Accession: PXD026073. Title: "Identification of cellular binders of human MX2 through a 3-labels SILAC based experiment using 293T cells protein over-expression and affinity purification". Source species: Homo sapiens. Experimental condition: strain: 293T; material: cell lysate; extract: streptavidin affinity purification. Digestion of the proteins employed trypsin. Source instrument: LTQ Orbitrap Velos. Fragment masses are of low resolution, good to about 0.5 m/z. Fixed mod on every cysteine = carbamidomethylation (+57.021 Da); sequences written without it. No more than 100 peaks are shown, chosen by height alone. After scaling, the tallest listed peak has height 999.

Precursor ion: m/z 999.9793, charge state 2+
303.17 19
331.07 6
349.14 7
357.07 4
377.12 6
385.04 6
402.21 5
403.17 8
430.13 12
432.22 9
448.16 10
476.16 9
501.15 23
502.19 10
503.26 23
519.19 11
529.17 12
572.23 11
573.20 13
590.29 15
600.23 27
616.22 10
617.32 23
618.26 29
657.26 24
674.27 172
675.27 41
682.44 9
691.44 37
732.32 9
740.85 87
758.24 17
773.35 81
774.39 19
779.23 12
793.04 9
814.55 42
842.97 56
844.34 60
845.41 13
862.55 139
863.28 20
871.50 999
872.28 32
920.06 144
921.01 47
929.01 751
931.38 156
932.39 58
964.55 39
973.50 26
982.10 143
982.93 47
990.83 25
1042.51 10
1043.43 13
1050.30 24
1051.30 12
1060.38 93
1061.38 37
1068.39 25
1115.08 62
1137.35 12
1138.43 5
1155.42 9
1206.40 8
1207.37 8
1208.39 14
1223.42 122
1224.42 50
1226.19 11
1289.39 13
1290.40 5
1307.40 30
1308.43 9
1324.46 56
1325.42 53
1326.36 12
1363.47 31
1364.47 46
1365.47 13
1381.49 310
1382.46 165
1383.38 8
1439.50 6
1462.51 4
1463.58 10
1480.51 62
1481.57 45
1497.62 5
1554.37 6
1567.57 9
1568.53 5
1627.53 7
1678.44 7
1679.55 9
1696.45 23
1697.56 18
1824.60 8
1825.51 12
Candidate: KDSIACTYSNKNDVDLR [very likely]
Modified residues: only the fixed ones
Elemental formula: C82H135N25O31S
Monoisotopic mass: 1997.9477 Da
Error: -1.8 ppm
Explained intensity: 14%
Backbone bonds with an ion: 5 of 16
Protein: BCLAF1 and THRAP3 family member 3 (BCLAF3, A2AJT9)
Protein's organism: Homo sapiens
Neutral mass: 1997.944 Da
Assigned peaks:
- y5-NH3, 600.23
- y5, 617.32
- b6-H2O, 657.26
- y8, 973.50
- precursor-H2O++, 990.83
- y9, 1060.38
- y9 isotope, 1061.38
- y10, 1223.42
- y10 isotope, 1224.42
- y11-NH3, 1307.40
- y11-NH3 isotope, 1308.43
- y11, 1324.46
- y11 isotope, 1325.42
- b12-H2O, 1364.47
- b13-NH3, 1480.51
- b13-NH3 isotope, 1481.57